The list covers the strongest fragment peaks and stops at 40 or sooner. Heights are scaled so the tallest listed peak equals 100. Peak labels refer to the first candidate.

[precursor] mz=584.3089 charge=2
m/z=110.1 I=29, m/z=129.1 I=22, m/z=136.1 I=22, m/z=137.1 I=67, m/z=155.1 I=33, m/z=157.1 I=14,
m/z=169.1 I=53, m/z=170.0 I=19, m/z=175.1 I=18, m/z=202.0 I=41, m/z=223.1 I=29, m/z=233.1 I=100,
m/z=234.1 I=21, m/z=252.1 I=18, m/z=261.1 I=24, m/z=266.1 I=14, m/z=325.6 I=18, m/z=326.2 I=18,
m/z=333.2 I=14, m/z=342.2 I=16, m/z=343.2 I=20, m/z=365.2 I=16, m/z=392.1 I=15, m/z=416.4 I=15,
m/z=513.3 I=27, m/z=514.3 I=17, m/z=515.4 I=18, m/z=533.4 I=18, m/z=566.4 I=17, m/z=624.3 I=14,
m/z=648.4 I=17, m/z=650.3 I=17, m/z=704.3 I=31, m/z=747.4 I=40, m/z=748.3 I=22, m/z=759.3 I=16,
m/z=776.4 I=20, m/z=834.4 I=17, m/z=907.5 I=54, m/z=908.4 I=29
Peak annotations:
| m/z | ion |
|---|---|
| 137.1 | y1-H2O |
| 155.1 | y1 |
| 233.1 | a2 |
| 261.1 | b2 |
| 266.1 | y2-H2O |
| 392.1 | b3 |
| 533.4 | y4 |
| 648.4 | y5 |
| 776.4 | y6 |
| 907.5 | y7 |
| 908.4 | y7 isotope |
Best candidate: M[Oxidation]IMQDK[Label:13C(6)15N(2)]LEK[Label:13C(6)15N(2)] (high)
PTMs: oxidation on M1, a heavy SILAC label on K6 and a heavy SILAC label on K9
Precursor error: +1.9 ppm
Share of listed intensity explained: 38%
Measured neutral mass: 1166.603 Da
Order not shown by the fragments: M1-I2, K6-E8

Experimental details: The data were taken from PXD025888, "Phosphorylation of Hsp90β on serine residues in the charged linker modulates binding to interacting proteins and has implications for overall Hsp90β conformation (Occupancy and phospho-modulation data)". This sample is of Homo sapiens origin. The instrument in this experiment was Orbitrap Fusion. MS2 resolution: low (0.5 m/z tolerance).